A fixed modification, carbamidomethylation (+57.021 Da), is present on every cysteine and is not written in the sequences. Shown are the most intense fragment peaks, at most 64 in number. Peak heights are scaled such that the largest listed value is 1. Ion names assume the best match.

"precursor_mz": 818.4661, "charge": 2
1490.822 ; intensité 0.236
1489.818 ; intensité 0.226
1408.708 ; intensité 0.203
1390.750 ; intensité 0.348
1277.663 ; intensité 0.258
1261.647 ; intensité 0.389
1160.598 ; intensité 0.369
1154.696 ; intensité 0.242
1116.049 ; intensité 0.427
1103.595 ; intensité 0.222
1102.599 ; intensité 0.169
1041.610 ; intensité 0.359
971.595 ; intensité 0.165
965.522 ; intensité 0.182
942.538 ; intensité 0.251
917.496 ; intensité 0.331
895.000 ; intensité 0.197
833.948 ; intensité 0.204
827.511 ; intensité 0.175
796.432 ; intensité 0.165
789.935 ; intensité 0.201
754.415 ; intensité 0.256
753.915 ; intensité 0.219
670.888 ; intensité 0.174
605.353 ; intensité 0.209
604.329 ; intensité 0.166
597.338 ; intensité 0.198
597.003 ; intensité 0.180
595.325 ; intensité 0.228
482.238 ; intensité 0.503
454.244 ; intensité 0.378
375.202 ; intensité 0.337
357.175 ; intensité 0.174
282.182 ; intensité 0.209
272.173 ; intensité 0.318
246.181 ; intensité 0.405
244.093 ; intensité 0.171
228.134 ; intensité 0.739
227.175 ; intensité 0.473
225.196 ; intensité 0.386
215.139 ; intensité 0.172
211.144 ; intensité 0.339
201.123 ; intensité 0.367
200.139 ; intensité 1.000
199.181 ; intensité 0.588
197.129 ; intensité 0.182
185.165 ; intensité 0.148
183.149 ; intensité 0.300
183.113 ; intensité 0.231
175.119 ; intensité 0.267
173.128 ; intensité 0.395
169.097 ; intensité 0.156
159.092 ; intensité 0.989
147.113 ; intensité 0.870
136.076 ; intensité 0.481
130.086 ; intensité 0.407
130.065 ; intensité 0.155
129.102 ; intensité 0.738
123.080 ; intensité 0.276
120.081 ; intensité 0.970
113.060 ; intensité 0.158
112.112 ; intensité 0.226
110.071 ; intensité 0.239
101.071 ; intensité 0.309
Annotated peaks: 147.113 = y1 | 246.181 = y2 | 827.511 = y7 | 942.538 = y8 | 1041.610 = y9 | 1154.696 = y10 | 670.888 = y11²⁺ | 482.238 = b4 | 595.325 = b5 | 965.522 = b8 | 1277.663 = b11 | 1390.750 = b12 | 1489.818 = b13 | 129.102 = y1-H2O | 130.086 = y1-NH3 | 197.129 = a2 | 454.244 = a4 | 101.071 = imm(Q) | 159.092 = imm(W) | 1490.822 = b13+i
Proposed peptide: [-17.0265]-QLAWLVDRPNTLVK - almost certain
Elemental formula: C76H122N20O20
Share of listed intensity explained: 36%
Cleavages seen: 9 of 13
From protein: Transaldolase (tal, A0AB37X7A9)
Location: 127-140
Protein's organism: Streptomyces albidoflavus
Measured neutral mass: 1634.918 Da
Order not shown by the fragments: Q1-A3, P9-T11

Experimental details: The peptides come from proteins digested with trypsin. These are HCD spectra acquired on Orbitrap Exploris 480.